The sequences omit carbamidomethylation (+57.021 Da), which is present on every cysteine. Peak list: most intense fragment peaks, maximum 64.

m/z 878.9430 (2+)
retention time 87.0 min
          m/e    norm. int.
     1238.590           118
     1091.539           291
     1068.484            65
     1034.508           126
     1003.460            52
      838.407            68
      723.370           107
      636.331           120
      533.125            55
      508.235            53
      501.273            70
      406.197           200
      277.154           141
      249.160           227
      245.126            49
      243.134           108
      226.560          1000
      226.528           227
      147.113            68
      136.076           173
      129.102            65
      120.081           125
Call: YLELFGPVDSPASSFK
How sure: 99%
Modified residues: none
Formula: C83H121N17O25
Intensity explained: 57%
Backbone bonds with an ion: 9 of 15
From protein: Chord-domain-containing protein (FOMPIDRAFT_83840, S8G7G1)
Measured neutral mass: 1755.871 Da
Explained peaks: 147.113 y1; 636.331 y6; 838.407 y8; 1091.539 y11; 1238.590 y12; 277.154 b2; 406.197 b3; 723.370 b6; 1034.508 b9; 129.102 y1-18; 501.273 b4-18; 249.160 a2; 243.134 int. LE; 120.081 imm F; 136.076 imm Y

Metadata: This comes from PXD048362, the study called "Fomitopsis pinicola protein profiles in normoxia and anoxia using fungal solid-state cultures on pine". The sample comes from Fomitopsis pinicola. Digestion: trypsin. The mass spectrometer was Orbitrap Exploris 480.